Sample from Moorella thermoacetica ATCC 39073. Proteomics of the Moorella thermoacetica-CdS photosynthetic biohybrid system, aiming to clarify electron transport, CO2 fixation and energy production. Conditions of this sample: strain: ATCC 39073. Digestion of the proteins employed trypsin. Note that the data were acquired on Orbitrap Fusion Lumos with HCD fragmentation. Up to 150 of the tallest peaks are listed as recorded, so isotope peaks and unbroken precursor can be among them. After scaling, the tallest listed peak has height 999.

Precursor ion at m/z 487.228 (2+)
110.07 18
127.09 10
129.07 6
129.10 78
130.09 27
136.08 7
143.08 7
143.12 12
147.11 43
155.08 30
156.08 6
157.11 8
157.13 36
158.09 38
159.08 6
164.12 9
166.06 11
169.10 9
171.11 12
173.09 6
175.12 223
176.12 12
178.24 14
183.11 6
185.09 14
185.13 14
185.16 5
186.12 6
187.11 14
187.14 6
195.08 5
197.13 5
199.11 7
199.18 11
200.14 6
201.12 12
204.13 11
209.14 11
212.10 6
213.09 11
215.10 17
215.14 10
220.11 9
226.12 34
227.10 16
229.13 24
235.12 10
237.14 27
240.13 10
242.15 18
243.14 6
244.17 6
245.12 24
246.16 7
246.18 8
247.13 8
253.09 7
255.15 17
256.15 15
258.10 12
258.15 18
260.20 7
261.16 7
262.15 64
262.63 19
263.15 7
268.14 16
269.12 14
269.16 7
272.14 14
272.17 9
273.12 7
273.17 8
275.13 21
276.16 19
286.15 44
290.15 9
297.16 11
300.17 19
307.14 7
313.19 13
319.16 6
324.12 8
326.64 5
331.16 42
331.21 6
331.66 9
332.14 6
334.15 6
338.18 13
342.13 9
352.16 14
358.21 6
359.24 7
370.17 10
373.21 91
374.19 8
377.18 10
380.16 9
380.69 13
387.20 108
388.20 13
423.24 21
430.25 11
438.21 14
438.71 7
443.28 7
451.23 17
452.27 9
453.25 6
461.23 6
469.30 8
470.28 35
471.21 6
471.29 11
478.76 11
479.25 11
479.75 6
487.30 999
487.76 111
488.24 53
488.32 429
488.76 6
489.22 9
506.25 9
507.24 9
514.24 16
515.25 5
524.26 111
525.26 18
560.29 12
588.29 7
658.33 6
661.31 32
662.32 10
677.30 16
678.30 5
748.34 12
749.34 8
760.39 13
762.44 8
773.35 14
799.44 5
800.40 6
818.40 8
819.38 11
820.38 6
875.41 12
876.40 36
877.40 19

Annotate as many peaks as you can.
immonium H 110.07
a2 127.09
immonium Y 136.08
b2 155.08
y1-NH3 158.09
y1 175.12
y1 isotope 176.12
b3 226.12
y2-NH3 245.12
y2 262.15
y2 isotope 263.15
a4 269.16
b4 297.16
y3 377.18
y4 514.24
y4 isotope 515.25
y5 677.30
y5 isotope 678.30
y6 748.34
y6 isotope 749.34
y7 819.38
y7 isotope 820.38
y8 876.40
y8 isotope 877.40

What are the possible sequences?
PGAAYHDSR
Assignment confidence: confident, 99%

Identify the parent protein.
Pyruvate ferredoxin oxidoreductase, gamma subunit (Moth_1924, Q2RH65), residues 185 to 193; the same sequence is also encoded elsewhere (other genes: 2).

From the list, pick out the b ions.
b2, b3 and b4.